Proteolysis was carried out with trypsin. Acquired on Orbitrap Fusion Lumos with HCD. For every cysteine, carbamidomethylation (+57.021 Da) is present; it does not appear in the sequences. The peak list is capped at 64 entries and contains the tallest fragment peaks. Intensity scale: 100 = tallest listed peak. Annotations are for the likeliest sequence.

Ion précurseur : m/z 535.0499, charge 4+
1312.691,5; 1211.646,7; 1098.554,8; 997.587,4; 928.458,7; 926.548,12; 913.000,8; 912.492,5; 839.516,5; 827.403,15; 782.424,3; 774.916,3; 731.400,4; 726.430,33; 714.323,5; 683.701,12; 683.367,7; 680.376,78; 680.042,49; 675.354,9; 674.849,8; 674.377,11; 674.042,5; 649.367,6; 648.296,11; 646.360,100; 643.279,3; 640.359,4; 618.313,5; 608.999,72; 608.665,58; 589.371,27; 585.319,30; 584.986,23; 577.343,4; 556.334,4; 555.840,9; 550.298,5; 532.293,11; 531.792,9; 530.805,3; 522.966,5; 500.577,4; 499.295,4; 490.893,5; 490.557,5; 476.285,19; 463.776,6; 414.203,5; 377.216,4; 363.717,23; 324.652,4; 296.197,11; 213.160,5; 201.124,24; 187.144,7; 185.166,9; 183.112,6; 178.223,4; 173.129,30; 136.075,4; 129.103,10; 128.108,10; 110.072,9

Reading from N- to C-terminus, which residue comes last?
R, arginine.

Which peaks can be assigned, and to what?
377.216 y3 +TTR, 476.285 y4 +V, 589.371 y5 +L, 726.430 y6 +H, 363.717 y6(2+), 839.516 y7 +I, 926.548 y8 +S, 463.776 y8(2+), 997.587 y9 +A, 499.295 y9(2+), 555.840 y10(2+) +I, 522.966 y15(3+), 584.986 y17(3+) +AD, 608.665 y18(3+) +A, 646.360 y19(3+) +L, 680.042 y20(3+) +T, 201.124 b2 +VT, 912.492 b10, 1211.646 b13 +DIA, 774.916 b16(2+) +SIH, 640.359 y12-17(2+), 183.112 b2-18, 296.197 b3-18, 173.129 a2, 185.166 internal-LV-28, 213.160 internal-LV, 110.072 imm. H, 585.319 y17(3+) isotope, 608.999 y18(3+) isotope, 680.376 y20(3+) isotope

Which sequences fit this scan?
VTLAADRGGADIASIHLVTTR (confidence 0.99)

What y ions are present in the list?
y3, y4, y5, y6, y7, y8, y9, y10, y15, y17, y18, y19 and y20.